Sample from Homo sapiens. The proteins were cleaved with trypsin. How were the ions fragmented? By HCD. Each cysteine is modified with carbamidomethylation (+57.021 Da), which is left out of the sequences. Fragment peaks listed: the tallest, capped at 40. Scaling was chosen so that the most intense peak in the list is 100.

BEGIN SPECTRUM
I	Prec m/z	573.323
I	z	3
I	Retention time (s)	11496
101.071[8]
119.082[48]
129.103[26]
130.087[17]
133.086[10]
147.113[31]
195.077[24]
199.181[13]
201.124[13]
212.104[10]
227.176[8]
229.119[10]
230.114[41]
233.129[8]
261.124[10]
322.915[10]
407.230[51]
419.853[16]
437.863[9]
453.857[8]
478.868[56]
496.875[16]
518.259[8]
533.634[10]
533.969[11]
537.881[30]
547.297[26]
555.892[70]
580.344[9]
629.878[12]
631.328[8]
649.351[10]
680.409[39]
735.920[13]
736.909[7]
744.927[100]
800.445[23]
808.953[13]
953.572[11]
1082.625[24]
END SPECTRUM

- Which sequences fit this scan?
  TQETVQRILLEPYK
Estimated confidence: high, 99%

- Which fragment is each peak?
  m/z 101.071: immonium Q
m/z 129.103: y1-H2O
m/z 130.087: y1-NH3
m/z 147.113: y1
m/z 199.181: internal-IL-CO
m/z 201.124: internal-TV
m/z 212.104: b2-H2O
m/z 227.176: internal-IL
m/z 230.114: b2
m/z 233.129: internal-PY-CO
m/z 261.124: internal-PY
m/z 407.230: y3
m/z 518.259: y4-H2O
m/z 580.344: y9(2+)
m/z 629.878: y10(2+)
m/z 649.351: y5
m/z 680.409: y11(2+)
m/z 735.920: y12-H2O(2+)
m/z 744.927: y12(2+)
m/z 800.445: y13-NH3(2+)
m/z 808.953: y13(2+)

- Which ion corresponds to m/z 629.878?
  The annotation at m/z 629.878 is y10(2+), which stands for the last 10 residues (VQRILLEPYK), charge 2+.

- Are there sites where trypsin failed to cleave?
  Cleavage did not occur after R7; the total is 1.